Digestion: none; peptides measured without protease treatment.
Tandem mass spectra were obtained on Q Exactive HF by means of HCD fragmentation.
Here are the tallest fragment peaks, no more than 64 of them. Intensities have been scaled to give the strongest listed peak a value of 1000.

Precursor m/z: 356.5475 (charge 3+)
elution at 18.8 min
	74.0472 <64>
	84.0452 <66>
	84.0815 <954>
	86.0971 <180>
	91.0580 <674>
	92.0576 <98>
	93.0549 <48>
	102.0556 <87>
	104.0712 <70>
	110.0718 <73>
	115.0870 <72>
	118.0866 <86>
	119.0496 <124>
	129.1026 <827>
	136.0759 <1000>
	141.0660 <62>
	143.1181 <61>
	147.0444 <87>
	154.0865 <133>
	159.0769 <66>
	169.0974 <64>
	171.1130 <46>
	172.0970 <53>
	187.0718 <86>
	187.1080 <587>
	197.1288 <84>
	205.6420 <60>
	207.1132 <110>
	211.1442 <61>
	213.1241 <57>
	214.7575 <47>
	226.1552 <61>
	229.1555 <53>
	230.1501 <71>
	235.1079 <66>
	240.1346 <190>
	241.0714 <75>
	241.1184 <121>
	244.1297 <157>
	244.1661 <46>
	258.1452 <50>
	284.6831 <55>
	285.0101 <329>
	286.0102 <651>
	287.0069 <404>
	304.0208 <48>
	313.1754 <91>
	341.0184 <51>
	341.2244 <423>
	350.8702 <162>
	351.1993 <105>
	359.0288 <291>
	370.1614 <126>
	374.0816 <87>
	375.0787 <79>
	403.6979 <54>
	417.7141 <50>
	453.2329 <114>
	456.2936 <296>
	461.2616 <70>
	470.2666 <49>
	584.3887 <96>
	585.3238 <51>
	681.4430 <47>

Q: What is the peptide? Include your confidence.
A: KEEPKARPL (prob. 0.99)

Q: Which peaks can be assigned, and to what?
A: 84.0815: immonium K-NH3; 341.2244: y6++; 456.2936: y4; 240.1346: b2-H2O; 86.0971: immonium L/I; 350.8702: parent-NH3+++; 370.1614: b3-NH3; 241.1184: b2-NH3; 584.3887: y5; 102.0556: immonium E; 230.1501: a2; 461.2616: y8-H2O++; 84.0452: immonium E-H2O; 211.1442: y2-H2O; 229.1555: y2; 258.1452: b2; 470.2666: y8++; 681.4430: y6

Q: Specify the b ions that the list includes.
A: b2.

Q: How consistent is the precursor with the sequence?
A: Error +6.7 ppm vs. calculated m/z 356.5451.

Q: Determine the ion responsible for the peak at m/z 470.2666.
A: The peak at m/z 470.2666 comes from y8++, that is, the last 8 residues (EEPKARPL), charge 2+.

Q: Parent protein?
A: Splicing factor C9orf78 (C9orf78, Q9NZ63), residues 240 to 248.